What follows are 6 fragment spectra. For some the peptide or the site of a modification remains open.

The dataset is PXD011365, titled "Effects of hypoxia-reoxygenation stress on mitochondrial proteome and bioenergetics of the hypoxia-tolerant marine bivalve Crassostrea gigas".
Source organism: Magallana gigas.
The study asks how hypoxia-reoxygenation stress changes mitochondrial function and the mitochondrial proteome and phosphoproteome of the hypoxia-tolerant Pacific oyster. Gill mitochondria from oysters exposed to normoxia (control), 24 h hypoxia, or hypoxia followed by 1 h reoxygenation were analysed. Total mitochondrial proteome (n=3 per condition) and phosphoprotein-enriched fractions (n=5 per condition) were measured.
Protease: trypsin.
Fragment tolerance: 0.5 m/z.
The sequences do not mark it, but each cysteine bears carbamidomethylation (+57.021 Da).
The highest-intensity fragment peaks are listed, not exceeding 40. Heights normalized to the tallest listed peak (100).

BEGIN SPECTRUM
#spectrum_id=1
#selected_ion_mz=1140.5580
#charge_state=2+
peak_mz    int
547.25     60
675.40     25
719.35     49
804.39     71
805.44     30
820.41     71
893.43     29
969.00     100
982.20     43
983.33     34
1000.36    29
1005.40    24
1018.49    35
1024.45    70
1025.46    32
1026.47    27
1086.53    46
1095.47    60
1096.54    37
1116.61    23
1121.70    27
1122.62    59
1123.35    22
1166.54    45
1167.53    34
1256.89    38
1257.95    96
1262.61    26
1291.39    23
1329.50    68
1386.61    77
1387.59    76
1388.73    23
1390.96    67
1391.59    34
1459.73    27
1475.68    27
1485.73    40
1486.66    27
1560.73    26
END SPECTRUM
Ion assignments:
- y6, 719.35
- y7 +T, 820.41
- y9 +GF, 1024.45
- y10 +A, 1095.47
- y11 +A, 1166.54
- y12 +Y, 1329.50
- y13 +G, 1386.61
- y14 +V, 1485.73
- b9, 893.43
- b15, 1459.73
- b16 +T, 1560.73
- b6-H2O, 547.25
- y9 isotope, 1025.46
- y10 isotope, 1096.54
- y11 isotope, 1167.53
- y13 isotope, 1387.59
- y14 isotope, 1486.66
Leading candidate: TGGVYSTQVGYAAGFTPNPTYK picked at isotope +1 (fairly confident)
Formula: C104H151N25O33
Calculated monoisotopic mass: 2278.0906 Da
Explained intensity: 47%
Bond coverage: 8 of 21
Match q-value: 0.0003
Precursor neutral mass: 2279.101 Da (M+1 peak)

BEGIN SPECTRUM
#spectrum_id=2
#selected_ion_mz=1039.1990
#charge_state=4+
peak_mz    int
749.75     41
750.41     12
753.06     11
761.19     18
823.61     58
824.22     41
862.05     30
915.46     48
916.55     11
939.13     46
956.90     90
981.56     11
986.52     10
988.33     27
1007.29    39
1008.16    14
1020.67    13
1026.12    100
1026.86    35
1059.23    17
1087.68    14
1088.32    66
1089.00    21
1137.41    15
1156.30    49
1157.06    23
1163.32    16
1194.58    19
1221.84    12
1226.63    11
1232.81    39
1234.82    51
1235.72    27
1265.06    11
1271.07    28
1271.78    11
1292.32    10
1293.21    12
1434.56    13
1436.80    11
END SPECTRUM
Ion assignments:
- y13²⁺, 761.19
- y22³⁺, 862.05
- y23³⁺ +C, 915.46
- y24³⁺ +A, 939.13
- y25³⁺ +F, 988.33
- y26³⁺ +N, 1026.12
- y27³⁺ +V, 1059.23
- y28³⁺ +S, 1088.32
- y29³⁺ +F, 1137.41
- y30³⁺ +G, 1156.30
- y31³⁺ +D, 1194.58
- y32³⁺ +N, 1232.81
- y33³⁺ +D, 1271.07
- y21²⁺ or b23-H2O²⁺, 1234.82
Leading candidate: GASQDNDGFSVNFACDPDNEN(deam)CAFHFNPRPNEGVVVR (doubtful); GASQDNDGFSVNFACDPDNENCAFHFNPRPN(deam)EGVVVR (doubtful); GASQDNDGFSVN(deam)FACDPDNENCAFHFNPRPNEGVVVR (doubtful); GASQDNDGFSVNFACDPDNENCAFHFN(deam)PRPNEGVVVR (doubtful)
Localization is not certain.
Precursor neutral mass: 4152.767 Da

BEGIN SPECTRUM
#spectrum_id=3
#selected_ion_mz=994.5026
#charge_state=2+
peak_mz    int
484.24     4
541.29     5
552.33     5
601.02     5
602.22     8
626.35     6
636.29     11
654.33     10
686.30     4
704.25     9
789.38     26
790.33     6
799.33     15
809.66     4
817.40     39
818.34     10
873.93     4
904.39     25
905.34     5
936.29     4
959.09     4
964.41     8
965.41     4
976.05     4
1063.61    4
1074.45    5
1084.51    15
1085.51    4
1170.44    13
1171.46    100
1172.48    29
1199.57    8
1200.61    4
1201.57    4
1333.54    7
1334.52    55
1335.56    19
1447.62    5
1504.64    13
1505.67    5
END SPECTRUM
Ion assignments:
- y8, 904.39
- y10 +AV, 1074.45
- y11 +P, 1171.46
- y12 +Y, 1334.52
- y13 +I, 1447.62
- y14 +G, 1504.64
- y16²⁺ +EL, 873.93
- b5, 484.24
- b6 +G, 541.29
- b7 +I, 654.33
- b8 +Y, 817.40
- b11 +PAV, 1084.51
- b12 +D, 1199.57
- b7-H2O, 636.29
- b8-H2O, 799.33
- a7, 626.35
- y7 or a8, 789.38
- b8 isotope, 818.34
- y8 isotope, 905.34
- b11 isotope, 1085.51
- y11 isotope, 1172.48
- b12 isotope, 1200.61
- y12 isotope, 1335.56
- y14 isotope, 1505.67
Leading candidate: GIAELGIYPAVDPLDSN(deam)SR (fairly confident)
Formula: C87H138N22O31
Calculated monoisotopic mass: 1986.9898 Da
Explained intensity: 82%
Bond coverage: 8 of 18
Precursor neutral mass: 1986.991 Da

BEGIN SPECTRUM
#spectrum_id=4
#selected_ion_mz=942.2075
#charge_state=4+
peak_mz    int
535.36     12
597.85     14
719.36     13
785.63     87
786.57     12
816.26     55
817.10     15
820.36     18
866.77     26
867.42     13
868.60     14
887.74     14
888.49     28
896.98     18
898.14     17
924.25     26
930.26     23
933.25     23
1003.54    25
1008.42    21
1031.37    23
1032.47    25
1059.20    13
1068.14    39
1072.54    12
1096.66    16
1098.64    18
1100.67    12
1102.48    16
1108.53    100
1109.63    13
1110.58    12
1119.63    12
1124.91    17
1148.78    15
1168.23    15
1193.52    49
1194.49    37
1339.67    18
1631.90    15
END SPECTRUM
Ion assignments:
- y15²⁺, 785.63
- y18²⁺ +SWY, 1003.54
- y19²⁺ +E, 1068.14
- y20²⁺ +I, 1124.91
- y30³⁺, 1108.53
- b15²⁺, 816.26
- b17²⁺ +ES, 924.25
- b19²⁺ +WY, 1098.64
Leading candidate: ESLLPIATSFNTENIESWYPPGHGDVYQSIANSK picked at isotope +1 (tentative); ESLLPIATSFN(deam)TENIESWYPPGHGDVYQSIANSK (doubtful)
A deamidated peptide is hard to tell from a heavier isotope of the unmodified one.
Precursor neutral mass: 3764.801 Da (M+1 peak)

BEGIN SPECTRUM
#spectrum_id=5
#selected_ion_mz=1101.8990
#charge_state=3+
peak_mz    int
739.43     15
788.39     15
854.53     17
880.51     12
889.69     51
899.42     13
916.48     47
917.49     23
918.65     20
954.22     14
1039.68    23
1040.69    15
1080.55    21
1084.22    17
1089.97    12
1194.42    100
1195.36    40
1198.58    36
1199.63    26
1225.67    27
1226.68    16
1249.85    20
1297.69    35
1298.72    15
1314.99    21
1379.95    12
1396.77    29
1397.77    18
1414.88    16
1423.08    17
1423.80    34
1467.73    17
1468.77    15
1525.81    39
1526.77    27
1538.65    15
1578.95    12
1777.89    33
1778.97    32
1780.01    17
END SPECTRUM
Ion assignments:
- y7, 739.43
- y8 +D, 854.53
- y11 +TQD, 1198.58
- y12 +V, 1297.69
- y13 +V, 1396.77
- y14 +A, 1467.73
- y18, 1777.89
- y18²⁺, 889.69
- y22²⁺, 1039.68
- y25²⁺ +PLV, 1194.42
- y27²⁺ +LQ, 1314.99
- b7, 788.39
- b8 +Q, 916.48
- b11 +PLV, 1225.67
- b15, 1525.81
- b20²⁺, 954.22
- b28²⁺, 1379.95
- y18-H2O²⁺, 880.51
- b8-NH3, 899.42
- y29²⁺ or b29²⁺, 1423.08
- b32²⁺ or y32-H2O²⁺, 1578.95
- b8 isotope, 917.49
- y11 isotope, 1199.63
- b11 isotope, 1226.68
- y12 isotope, 1298.72
- y13 isotope, 1397.77
- y14 isotope, 1468.77
- b15 isotope, 1526.77
- y18 isotope, 1778.97
Leading candidate: KTDNSELQPLVSAAAPAAAAVVTQDDHGSPTIK picked at isotope +1 (leaning)
Precursor neutral mass: 3302.675 Da (M+1 peak)

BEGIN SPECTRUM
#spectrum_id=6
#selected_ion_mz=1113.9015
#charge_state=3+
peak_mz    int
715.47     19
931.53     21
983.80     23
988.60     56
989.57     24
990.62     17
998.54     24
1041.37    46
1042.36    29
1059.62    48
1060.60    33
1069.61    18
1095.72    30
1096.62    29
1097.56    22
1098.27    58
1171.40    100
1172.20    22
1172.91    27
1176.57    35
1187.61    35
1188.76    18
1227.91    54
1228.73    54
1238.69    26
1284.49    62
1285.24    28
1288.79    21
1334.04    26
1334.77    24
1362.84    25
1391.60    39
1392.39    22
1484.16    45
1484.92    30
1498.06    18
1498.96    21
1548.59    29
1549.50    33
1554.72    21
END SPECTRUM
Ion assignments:
- y7, 715.47
- y9 +SE, 931.53
- y10 +G, 988.60
- y11 +A, 1059.62
- y12 +Q, 1187.61
- y13 +T, 1288.79
- y19²⁺, 1041.37
- y20²⁺ +I, 1098.27
- y21²⁺ +F, 1171.40
- y22²⁺ +L, 1227.91
- y23²⁺ +L, 1284.49
- y25²⁺ +DV, 1391.60
- y27²⁺ +GQ, 1484.16
- b9, 998.54
- b20²⁺, 1176.57
- b24²⁺, 1362.84
- b28²⁺, 1554.72
- y10 isotope, 989.57
- y11 isotope, 1060.60
- y12 isotope, 1188.76
Leading candidate: DQEGQDVLLFIDN(deam)IFRFTQAGSEVSALLGR (leaning); DQEGQDVLLFIDNIFRFTQ(deam)AGSEVSALLGR (doubtful)
Localization is not certain.
Precursor neutral mass: 3338.683 Da